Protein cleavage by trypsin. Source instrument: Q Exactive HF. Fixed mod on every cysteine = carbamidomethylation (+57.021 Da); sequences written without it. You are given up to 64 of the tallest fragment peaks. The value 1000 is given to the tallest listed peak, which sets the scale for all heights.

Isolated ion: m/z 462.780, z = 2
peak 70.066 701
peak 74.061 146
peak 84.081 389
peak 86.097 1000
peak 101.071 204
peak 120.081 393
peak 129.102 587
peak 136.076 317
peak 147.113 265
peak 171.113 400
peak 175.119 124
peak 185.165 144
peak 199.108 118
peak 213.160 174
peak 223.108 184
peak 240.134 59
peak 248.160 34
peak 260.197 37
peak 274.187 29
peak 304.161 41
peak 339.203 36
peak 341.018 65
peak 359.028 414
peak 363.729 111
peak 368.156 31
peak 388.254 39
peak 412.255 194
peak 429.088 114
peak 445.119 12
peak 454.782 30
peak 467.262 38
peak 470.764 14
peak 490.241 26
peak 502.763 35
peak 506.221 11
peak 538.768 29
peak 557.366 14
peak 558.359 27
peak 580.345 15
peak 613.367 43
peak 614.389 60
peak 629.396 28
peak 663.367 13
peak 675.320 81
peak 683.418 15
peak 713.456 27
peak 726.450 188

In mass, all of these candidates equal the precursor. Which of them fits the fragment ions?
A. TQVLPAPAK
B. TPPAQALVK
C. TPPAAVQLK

C, namely TPPAAVQLK.

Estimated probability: 0.99
Peak assignments:
70.066: imm(P)
74.061: a1
84.081: imm(K-17)
86.097: imm(L/I)
101.071: imm(Q)
129.102: y1-18
147.113: y1
171.113: a2
199.108: b2
240.134: int(PAA)
260.197: y2
339.203: int(PAAV)
363.729: y7^2
388.254: y3
412.255: y8^2
467.262: int(PAAVQ)
558.359: y5
580.345: int(PAAVQL)
629.396: y6
726.450: y7